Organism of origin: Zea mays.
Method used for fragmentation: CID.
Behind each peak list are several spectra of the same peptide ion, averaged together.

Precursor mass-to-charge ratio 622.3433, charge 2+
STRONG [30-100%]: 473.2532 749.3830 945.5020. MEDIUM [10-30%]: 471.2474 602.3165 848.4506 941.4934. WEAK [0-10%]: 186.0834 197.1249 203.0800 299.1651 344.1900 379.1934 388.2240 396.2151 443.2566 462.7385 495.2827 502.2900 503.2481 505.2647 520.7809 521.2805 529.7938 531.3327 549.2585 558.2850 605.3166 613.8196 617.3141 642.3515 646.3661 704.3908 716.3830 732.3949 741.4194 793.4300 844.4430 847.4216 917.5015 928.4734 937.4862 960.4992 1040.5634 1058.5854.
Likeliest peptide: GQLPVFVDGGVR - firm
Mods: none | Calculated monoisotopic mass: 1242.6721 Da | Species: Zea mays
Fragment ions: 945.5020 -> y9; 749.3830 -> y7; 473.2532 -> y9++; 848.4506 -> y8; 602.3165 -> y6; 503.2481 -> y5; 529.7938 -> y10++; 1058.5854 -> y10; 388.2240 -> y4; 299.1651 -> b3; 186.0834 -> b2; 344.1900 -> int PVF; 521.2805 -> y10-NH3++; 613.8196 -> p-NH3++; 928.4734 -> y9-NH3; 558.2850 -> int PVFVD; 443.2566 -> int PVFV; 642.3515 -> b6; 379.1934 -> b4-NH3; 741.4194 -> b7; 495.2827 -> b5; 396.2151 -> b4; 1040.5634 -> y10-H2O; 197.1249 -> int PV